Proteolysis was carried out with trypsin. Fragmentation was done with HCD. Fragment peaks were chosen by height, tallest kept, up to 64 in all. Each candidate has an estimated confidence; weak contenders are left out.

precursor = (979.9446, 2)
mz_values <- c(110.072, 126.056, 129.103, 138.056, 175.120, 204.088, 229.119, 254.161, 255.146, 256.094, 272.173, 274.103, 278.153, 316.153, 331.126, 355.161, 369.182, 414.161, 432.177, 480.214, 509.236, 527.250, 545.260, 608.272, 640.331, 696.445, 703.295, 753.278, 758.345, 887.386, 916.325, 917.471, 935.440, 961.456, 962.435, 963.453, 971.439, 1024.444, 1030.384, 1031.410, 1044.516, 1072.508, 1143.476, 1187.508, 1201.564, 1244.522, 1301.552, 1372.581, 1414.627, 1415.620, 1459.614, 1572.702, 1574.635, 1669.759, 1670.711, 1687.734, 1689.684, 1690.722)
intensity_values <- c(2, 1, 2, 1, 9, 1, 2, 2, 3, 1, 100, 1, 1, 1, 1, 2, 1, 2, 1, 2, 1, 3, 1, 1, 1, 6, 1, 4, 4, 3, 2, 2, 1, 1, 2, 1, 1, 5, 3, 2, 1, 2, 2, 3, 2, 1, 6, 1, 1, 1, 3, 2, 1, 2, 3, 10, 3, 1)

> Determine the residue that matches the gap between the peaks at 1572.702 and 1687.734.
That is a gap of 115.032, so it matches aspartate (D) (residue mass 115.027).

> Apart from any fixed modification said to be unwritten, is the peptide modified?
No.

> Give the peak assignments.
175.120  y1 +R
272.173  y2 +P
758.345  y7
887.386  y8 +E
1024.444  y9 +H
1187.508  y10 +Y
1301.552  y11 +N
1414.627  y12 +I
229.119  b2 +ID
316.153  b3 +S
545.260  b6 +AGT
935.440  b9 +INY
1072.508  b10 +H
1201.564  b11 +E
1572.702  b15
1687.734  b16 +D
254.161  y2-H2O
255.146  y2-NH3
369.182  b4-H2O
527.250  b6-H2O
640.331  b7-H2O
1670.711  b16-NH3
1044.516  a10
971.439  precursor-NH3++
256.094  DSA-H2O internal
274.103  DSA internal
331.126  DSAG internal
110.072  imm(H)
1415.620  y12 M+1

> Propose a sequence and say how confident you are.
- IDSAGTINYHEGNEADPR	99%

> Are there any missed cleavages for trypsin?
No, none.